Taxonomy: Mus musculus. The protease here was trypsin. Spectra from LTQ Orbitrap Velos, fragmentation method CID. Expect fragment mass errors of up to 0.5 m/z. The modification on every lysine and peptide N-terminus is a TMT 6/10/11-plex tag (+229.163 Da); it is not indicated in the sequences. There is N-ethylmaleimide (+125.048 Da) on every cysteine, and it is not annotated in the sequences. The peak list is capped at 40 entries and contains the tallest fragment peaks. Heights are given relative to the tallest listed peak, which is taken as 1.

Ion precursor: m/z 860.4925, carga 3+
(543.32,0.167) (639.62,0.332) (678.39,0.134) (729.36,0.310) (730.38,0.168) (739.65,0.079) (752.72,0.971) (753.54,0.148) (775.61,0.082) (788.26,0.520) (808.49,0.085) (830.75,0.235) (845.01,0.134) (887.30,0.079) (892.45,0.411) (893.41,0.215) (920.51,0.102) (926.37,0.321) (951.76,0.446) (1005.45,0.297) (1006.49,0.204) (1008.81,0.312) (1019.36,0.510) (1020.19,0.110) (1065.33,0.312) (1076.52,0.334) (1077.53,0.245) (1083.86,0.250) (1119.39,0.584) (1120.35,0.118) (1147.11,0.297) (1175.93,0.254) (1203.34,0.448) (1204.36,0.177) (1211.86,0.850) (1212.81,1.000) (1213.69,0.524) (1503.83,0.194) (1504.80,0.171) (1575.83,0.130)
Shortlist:
1) LAQ[Deamidated]GEYIAPEKIENIYLR (confidence 95%)
Formula: C113[13C]8H193N25[15N]2O34
Monoisotopic mass: 2578.4412 Da
Precursor mass error: +5.6 ppm
Share of listed intensity explained: 70%
Source protein: Long-chain-fatty-acid--CoA ligase 1 (Acsl1, P41216)
Precursor neutral mass: 2578.456 Da
Peak labels:
752.72	y10++
1119.39	y17++
788.26	y11++
1019.36	y15++
1203.34	b17++
951.76	b13++
892.45	b6
1076.52	b8
639.62	y8++
926.37	y13++
1008.81	b14++
1065.33	b15++
729.36	b5
1147.11	b16++
1005.45	b7
1083.86	y16++
1077.53	b8 iso1
830.75	b11++
893.41	b6 iso1
1006.49	b7 iso1
1503.83	y10
1504.80	y10 iso1
730.38	b5 iso1
543.32	b3
678.39	y5
920.51	y7
887.30	b12++